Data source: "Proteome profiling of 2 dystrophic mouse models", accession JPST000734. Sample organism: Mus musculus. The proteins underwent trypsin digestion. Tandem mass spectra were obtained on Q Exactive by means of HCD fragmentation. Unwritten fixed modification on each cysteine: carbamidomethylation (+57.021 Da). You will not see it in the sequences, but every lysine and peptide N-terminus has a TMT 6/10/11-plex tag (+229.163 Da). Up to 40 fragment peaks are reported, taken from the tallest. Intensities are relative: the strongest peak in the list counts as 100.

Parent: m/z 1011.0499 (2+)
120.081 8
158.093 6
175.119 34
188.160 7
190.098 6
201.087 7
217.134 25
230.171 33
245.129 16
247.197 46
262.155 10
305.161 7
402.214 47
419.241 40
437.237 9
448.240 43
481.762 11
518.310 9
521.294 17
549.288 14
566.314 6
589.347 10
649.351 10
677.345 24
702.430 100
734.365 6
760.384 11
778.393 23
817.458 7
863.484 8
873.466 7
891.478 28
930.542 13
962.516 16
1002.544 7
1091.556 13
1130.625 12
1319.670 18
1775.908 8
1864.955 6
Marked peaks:
y1 175.12
y3 419.24
y4 518.31
y5 589.35
y6 702.43
y7 817.46
y8 930.54
y10 1130.63
b1 448.24
b2 549.29
b3 677.35
b4 778.39
b5 891.48
b6 962.52
b7 1091.56
b9 1319.67
y1-NH3 158.09
y2-NH3 305.16
y3-NH3 402.21
b4-H2O 760.38
b5-H2O 873.47
a2 521.29
a3 649.35
a5 863.48
p-NH3++ 1002.54
internal-AE 201.09
internal-PF-CO 217.13
internal-PF 245.13
immonium F 120.08
intact tag 230.17
Best candidate: W[Dioxidation]TQTLAELDLAVPFR
Confidence: high
Mods: dioxidation on W1
Theoretical neutral mass: 2020.0832 Da
Error: +1.0 ppm
Explained intensity: 84%
Bond coverage: 13 of 14
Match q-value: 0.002